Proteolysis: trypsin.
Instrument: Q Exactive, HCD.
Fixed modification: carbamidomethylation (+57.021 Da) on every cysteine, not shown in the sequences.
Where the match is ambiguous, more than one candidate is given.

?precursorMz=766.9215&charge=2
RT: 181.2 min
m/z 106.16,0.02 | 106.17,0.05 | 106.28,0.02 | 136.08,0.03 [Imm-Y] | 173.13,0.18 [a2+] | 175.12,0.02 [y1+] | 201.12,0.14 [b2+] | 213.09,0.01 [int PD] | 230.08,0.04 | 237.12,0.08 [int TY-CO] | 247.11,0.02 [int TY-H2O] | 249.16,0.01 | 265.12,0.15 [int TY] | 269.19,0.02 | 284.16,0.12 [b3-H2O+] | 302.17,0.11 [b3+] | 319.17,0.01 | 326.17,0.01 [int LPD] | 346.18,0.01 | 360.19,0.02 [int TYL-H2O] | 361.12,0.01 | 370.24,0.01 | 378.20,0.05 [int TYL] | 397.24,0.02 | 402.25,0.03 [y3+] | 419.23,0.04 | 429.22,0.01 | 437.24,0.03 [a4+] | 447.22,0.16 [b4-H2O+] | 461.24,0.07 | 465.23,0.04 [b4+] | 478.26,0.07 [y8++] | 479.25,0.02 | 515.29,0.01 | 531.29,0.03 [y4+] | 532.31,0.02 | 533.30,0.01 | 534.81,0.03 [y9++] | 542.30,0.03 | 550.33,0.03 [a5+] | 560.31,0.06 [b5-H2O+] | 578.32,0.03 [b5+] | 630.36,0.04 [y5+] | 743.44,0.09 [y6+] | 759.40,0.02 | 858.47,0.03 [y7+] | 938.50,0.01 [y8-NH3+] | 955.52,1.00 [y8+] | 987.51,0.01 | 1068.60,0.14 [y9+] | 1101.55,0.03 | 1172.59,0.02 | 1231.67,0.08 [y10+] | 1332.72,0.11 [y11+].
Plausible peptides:
- TVTYLPDLVEVQR, probability 99%
Calculated mass: 1531.8246 Da; Mass error: +2.5 ppm; Bond coverage: 10 of 12; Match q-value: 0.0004; Measured neutral mass: 1531.828 Da